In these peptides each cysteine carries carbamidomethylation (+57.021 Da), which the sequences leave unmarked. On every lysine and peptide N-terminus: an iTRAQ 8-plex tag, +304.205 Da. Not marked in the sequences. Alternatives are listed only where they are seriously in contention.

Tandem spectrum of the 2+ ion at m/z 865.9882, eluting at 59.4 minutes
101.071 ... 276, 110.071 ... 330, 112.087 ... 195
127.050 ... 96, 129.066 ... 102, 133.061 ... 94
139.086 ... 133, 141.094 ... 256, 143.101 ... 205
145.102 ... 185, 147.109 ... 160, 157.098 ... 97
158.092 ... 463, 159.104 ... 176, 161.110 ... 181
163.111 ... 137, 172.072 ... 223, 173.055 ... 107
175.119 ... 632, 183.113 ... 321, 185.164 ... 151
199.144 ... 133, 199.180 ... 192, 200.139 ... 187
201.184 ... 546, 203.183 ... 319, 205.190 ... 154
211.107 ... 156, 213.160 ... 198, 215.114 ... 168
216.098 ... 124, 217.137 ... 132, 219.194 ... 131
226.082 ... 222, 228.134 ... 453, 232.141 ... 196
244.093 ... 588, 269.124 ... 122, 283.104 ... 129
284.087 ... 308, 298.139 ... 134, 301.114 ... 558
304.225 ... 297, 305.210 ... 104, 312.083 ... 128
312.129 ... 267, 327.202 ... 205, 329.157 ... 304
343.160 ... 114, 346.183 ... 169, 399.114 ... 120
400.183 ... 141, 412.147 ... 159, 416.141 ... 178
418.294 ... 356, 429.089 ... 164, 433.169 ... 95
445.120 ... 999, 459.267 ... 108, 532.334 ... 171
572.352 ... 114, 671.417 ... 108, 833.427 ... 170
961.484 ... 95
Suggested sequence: LNEGDQVVLINGR
Est. probability: 99%
Modified residues: only the fixed ones | Molecular formula: C67[13C]7H127N22[15N]O24 | Precursor mass error: -0.6 ppm | Share of listed intensity explained: 35% | Bonds covered: 10 of 12 | Precursor neutral mass: 1729.962 Da | Order not shown by the fragments: E3-D5
Peak annotations:
101.071 ... 276 immonium Q, 110.071 ... 330 ?, 112.087 ... 195 immonium R-NH3
127.050 ... 96 ?, 129.066 ... 102 ?, 133.061 ... 94 ?
139.086 ... 133 ?, 141.094 ... 256 ?, 143.101 ... 205 ?
145.102 ... 185 ?, 147.109 ... 160 ?, 157.098 ... 97 ?
158.092 ... 463 y1-NH3, 159.104 ... 176 ?, 161.110 ... 181 ?
163.111 ... 137 ?, 172.072 ... 223 ?, 173.055 ... 107 ?
175.119 ... 632 y1, 183.113 ... 321 ?, 185.164 ... 151 ?
199.144 ... 133 ?, 199.180 ... 192 ?, 200.139 ... 187 ?
201.184 ... 546 ?, 203.183 ... 319 ?, 205.190 ... 154 ?
211.107 ... 156 ?, 213.160 ... 198 ?, 215.114 ... 168 y2-NH3
216.098 ... 124 ?, 217.137 ... 132 ?, 219.194 ... 131 ?
226.082 ... 222 ?, 228.134 ... 453 ?, 232.141 ... 196 y2
244.093 ... 588 ?, 269.124 ... 122 ?, 283.104 ... 129 internal NEG-H2O
284.087 ... 308 ?, 298.139 ... 134 ?, 301.114 ... 558 internal NEG
304.225 ... 297 ?, 305.210 ... 104 intact tag, 312.083 ... 128 ?
312.129 ... 267 ?, 327.202 ... 205 internal QVV, 329.157 ... 304 y3-NH3
343.160 ... 114 internal DQV, 346.183 ... 169 y3, 399.114 ... 120 ?
400.183 ... 141 internal GDQV, 412.147 ... 159 ?, 416.141 ... 178 internal NEGD
418.294 ... 356 b1, 429.089 ... 164 ?, 433.169 ... 95 ?
445.120 ... 999 ?, 459.267 ... 108 y4, 532.334 ... 171 b2
572.352 ... 114 y5, 671.417 ... 108 y6, 833.427 ... 170 b5
961.484 ... 95 b6

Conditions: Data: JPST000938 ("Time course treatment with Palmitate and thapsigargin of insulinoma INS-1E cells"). Material from Rattus rattus was analysed. Sample details: material: INS-1E insulinoma cells; strain: INS-1E. The enzyme used for digestion was trypsin. Fragmentation by HCD; spectra measured on LTQ Orbitrap Velos.